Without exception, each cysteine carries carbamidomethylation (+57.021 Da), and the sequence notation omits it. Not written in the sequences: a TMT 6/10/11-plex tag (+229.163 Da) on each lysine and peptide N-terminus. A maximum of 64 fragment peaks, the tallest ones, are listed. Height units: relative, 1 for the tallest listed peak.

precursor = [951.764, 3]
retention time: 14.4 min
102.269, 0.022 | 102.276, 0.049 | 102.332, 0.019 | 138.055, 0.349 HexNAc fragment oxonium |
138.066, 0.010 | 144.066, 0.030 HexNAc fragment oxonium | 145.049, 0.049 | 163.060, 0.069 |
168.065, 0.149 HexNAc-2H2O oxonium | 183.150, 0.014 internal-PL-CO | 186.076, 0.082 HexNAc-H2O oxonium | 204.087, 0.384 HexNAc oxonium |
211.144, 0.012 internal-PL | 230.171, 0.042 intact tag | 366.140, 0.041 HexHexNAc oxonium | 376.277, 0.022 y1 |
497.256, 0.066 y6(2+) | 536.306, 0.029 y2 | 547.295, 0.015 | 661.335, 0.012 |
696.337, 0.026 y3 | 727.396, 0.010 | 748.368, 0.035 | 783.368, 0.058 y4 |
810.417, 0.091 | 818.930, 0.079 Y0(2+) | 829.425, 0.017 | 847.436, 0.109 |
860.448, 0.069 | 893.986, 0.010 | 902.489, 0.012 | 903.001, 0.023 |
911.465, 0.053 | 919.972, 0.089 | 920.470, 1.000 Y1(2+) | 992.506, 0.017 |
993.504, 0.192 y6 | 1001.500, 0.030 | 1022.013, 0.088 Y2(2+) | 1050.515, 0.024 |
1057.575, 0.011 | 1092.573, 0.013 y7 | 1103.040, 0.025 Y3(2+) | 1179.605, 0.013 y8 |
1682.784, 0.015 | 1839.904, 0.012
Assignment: NNSVPLSCCK plus an N-glycan near 1216 Da; its composition is open (confidence 0.90)

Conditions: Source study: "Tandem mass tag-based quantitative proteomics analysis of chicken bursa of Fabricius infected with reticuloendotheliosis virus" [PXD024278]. The sample is from Gallus gallus. Sample conditions: strain: specific-pathogen-free chicken; material: bursa of Fabricius; fraction: 5. Cleaved with trypsin. Spectra were recorded on Q Exactive Plus using HCD fragmentation.